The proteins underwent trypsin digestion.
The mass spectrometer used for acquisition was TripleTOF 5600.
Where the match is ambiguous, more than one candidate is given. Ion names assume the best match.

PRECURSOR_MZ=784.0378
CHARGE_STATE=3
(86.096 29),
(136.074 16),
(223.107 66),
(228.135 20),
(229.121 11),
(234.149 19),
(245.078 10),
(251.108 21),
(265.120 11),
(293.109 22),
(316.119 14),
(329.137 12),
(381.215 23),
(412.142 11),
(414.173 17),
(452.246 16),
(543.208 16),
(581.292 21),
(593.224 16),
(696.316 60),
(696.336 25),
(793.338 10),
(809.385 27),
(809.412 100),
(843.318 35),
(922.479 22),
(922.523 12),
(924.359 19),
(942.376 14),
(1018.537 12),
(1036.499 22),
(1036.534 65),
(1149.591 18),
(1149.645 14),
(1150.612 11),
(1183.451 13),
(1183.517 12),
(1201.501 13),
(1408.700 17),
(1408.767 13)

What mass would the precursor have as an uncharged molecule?
Evaluating 3 × (m/z − 1.00728) gives 2349.092 Da.

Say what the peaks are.
234.149 -> y2, 381.215 -> y3, 452.246 -> y4, 581.292 -> y5, 696.316 -> y6, 809.412 -> y7, 922.479 -> y8, 1036.534 -> y9, 414.173 -> b3, 543.208 -> b4, 843.318 -> b7, 942.376 -> b8, 1201.501 -> b11, 1018.537 -> y9-H2O, 924.359 -> b8-H2O, 223.107 -> a2, 228.135 -> internal IN, 245.078 -> internal DE, 86.096 -> immonium L/I, 136.074 -> immonium Y

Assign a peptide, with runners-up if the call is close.
SYYEANDVTSAINIIDEAFSK
Est. probability: 99%

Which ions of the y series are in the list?
y2, y3, y4, y5, y6, y7, y8 and y9.